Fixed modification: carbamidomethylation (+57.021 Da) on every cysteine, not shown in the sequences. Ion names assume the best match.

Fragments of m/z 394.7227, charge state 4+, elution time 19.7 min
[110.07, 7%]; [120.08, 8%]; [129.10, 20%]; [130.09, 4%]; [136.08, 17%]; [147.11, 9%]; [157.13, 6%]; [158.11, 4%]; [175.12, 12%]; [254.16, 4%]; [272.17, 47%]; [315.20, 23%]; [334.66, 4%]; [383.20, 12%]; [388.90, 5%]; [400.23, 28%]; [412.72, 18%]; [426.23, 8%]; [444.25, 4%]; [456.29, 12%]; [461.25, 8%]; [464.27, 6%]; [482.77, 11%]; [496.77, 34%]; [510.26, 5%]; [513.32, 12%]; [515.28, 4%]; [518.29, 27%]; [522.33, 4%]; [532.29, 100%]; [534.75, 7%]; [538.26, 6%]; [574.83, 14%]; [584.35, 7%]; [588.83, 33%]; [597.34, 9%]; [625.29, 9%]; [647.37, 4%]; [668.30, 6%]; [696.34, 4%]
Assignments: 175.12: y1, 272.17: y2, 400.23: y3, 513.32: y4, 584.35: y5, 597.34: y11^2+, 254.16: b2, 383.20: b3, 412.72: b7^2+, 461.25: b8^2+, 496.77: b9^2+, 532.29: b10^2+, 588.83: b11^2+
Proposed sequence: RPEVGREPAALQPR 99%
Mods: none
Theoretical neutral mass: 1574.8641 Da
Error: -1.5 ppm

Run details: Sample details: run type: standard. The peptide ions were fragmented by HCD. Origin: chemical peptide synthesis.